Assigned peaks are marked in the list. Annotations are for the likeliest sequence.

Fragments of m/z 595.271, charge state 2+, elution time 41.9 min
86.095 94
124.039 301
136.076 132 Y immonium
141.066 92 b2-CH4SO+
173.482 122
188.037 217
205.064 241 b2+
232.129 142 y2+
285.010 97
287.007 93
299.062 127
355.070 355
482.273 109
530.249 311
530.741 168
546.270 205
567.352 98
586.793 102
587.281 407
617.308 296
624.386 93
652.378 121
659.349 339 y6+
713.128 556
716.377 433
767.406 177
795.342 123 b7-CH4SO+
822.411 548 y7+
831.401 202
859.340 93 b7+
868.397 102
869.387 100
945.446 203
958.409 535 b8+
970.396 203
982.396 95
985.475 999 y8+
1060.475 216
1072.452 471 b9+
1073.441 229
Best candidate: GM[Oxidation]YYGRDVNV (confidence 99%)
PTMs: oxidation on M2
Theoretical neutral mass: 1188.5234 Da
Explained intensity: 39%
Bond coverage: 6 of 9
Source protein: Ribosomal oxygenase 2 (RIOX2, Q8IUF8)
Residues whose order the peaks leave open: G1-M2, G5-D7
Probably co-isolated: RM[Oxidation]IEAVDNNL [z=2] - b4+ 546.270, b5+ 617.308, b6+ 716.377, b7+ 831.401, b8+ 945.446

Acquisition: Biological source: Homo sapiens. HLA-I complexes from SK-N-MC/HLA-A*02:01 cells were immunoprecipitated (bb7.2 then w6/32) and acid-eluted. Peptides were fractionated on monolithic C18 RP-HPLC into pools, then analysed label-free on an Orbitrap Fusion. Recorded for this sample: run type: fraction series; strain: SK-N-MC expressing HLA-A*02:01; material: cells; health: Ewing sarcoma; treatment: untreated; extract: HLA class I peptides (bb7.2 immunoprecipitation); fraction: 7. No protease was used to prepare these peptides. Note that the instrument was Orbitrap Fusion.